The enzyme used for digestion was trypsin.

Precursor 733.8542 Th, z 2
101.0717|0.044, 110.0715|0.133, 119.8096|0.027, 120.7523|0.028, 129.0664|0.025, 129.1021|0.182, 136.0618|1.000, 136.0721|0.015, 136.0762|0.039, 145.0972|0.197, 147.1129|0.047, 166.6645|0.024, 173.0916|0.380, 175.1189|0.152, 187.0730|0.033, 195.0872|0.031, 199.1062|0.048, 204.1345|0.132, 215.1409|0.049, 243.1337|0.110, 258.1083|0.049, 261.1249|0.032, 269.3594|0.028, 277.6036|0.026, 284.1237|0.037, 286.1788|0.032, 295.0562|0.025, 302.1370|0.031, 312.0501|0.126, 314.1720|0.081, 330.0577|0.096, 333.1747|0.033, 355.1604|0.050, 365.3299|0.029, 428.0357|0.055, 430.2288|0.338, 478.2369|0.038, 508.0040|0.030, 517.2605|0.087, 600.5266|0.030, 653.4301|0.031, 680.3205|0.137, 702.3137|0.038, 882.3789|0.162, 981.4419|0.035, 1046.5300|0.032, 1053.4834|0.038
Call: TAIEAVSDYSPEGK
Conf.: 99%
Modified residues: none | Neutral mass: 1465.694 Da | Residues whose order the peaks leave open: T1-A2, E4-A5, S7-D8
Labelled peaks: y1-H2O at 129.1021, Imm-Y at 136.0762, a2 at 145.0972, y1 at 147.1129, b2 at 173.0916, y2 at 204.1345, internal PEG at 284.1237, b3 at 286.1788, internal AIE at 314.1720, y3 at 333.1747, y4 at 430.2288, y5 at 517.2605, y6 at 680.3205, y8 at 882.3789, y9 at 981.4419